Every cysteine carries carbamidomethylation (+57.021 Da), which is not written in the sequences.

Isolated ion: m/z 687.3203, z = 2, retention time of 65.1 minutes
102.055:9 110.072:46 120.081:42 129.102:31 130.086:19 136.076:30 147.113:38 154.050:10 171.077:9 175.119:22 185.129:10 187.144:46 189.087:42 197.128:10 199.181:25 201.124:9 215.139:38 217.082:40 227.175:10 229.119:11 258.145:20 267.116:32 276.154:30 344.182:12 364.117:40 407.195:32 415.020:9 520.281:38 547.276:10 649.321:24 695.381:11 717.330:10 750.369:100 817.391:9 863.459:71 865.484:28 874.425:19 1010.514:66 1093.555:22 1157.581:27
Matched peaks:
147.113,y1
276.154,y2
407.195,y3
520.281,y4
649.321,y5
750.369,y6
863.459,y7
1010.514,y8
217.082,b2
364.117,b3
129.102,y1-H2O
130.086,y1-NH3
258.145,y2-H2O
1093.555,y9-CH4SO
189.087,a2
187.144,int(LT-CO)
197.128,int(LT-H2O)
215.139,int(LT)
344.182,int(LTE)
102.055,imm. E
120.081,imm. F
Peptide candidates:
  SEM[Oxidation]FLTELMEK 99%
Modified residues: oxidation on M3
Elemental formula: C59H96N12O21S2
Calculated monoisotopic mass: 1372.6254 Da
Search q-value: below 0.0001

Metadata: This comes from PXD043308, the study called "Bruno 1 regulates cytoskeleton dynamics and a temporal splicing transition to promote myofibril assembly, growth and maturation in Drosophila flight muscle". The sample comes from Drosophila melanogaster. The proteins had been digested by trypsin. Fragment spectra were generated by HCD and measured on Q Exactive HF.